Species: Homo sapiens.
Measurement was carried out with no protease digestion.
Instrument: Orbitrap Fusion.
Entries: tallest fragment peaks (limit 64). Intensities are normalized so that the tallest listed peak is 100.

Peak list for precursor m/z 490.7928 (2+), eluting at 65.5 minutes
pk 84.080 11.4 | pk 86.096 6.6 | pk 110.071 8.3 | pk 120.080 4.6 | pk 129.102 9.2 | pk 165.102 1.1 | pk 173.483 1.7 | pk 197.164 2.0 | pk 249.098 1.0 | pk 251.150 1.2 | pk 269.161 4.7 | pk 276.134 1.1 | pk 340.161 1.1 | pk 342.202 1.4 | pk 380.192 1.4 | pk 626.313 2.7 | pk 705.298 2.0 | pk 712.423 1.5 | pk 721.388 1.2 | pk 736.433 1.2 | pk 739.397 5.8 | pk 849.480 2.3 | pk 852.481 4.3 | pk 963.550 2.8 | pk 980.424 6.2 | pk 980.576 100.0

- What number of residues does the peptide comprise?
  Residue count: 8.

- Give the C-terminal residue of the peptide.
  L/I, that is, leucine or isoleucine.

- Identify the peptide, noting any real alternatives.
  KLIDLEHL (almost certain, 99%)

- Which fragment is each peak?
  y2 (269.161); y5 (626.313); y6 (739.397); y7 (852.481); b6 (712.423); b7 (849.480); y2-H2O (251.150); y3-H2O (380.192); y6-H2O (721.388); parent (980.576); int LID (342.202); imm K-NH3 (84.080); imm L/I (86.096); imm H (110.071)

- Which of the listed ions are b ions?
  b6 and b7.

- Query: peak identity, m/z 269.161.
  The ion observed at m/z 269.161 is y2. It represents the last 2 residues (HL), charge 1+.

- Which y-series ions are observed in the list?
  y2, y5, y6 and y7.

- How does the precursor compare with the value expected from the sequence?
  The theoretical value, m/z 490.7924, yields a relative error of +0.8 ppm.